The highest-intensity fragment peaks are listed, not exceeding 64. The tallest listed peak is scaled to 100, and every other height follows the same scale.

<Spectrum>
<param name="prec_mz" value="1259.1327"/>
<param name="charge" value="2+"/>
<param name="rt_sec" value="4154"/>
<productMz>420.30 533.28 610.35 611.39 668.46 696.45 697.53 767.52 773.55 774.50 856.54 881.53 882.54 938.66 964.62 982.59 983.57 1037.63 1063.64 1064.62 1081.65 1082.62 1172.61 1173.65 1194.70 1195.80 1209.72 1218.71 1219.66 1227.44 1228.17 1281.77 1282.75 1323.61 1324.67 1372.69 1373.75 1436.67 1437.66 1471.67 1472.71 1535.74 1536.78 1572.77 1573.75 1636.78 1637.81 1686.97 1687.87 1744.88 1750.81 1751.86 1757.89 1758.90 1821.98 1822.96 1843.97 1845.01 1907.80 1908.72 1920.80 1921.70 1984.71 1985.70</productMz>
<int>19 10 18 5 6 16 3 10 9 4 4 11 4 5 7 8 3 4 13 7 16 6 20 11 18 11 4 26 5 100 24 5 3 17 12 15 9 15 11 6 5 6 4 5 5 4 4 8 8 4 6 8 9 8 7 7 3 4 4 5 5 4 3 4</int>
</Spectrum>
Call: [+304.2054]-DLYANTVLSGGTTM[+15.9949]YPGIAD[-18.0106]R, 80%
Neutral mass: 2516.251 Da
Assignments:
y6	610.35
y7	773.55
y13	1323.61
y14	1436.67
y15	1535.74
y16	1636.78
y17	1750.81
y18	1821.98
b1	420.30
b2	533.28
b3	696.45
b4	767.52
b5	881.53
b6	982.59
b7	1081.65
b8	1194.70
b9	1281.77
b14	1744.88
y12-H2O	1218.71
b6-H2O	964.62
b7-H2O	1063.64
a3	668.46
y6 isotope	611.39
b3 isotope	697.53
y7 isotope	774.50
b5 isotope	882.54
b6 isotope	983.57
b7 isotope	1082.62
b8 isotope	1195.80
b9 isotope	1282.75
y13 isotope	1324.67
y14 isotope	1437.66
y15 isotope	1536.78
y16 isotope	1637.81
y17 isotope	1751.86
y18 isotope	1822.96

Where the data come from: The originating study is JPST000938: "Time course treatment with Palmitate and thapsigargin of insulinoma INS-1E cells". Species sampled: Rattus rattus. Cleaved with trypsin. The fragmentation method was CID, and the measurements were made on LTQ Orbitrap Velos. Fragment tolerance: 0.5 m/z.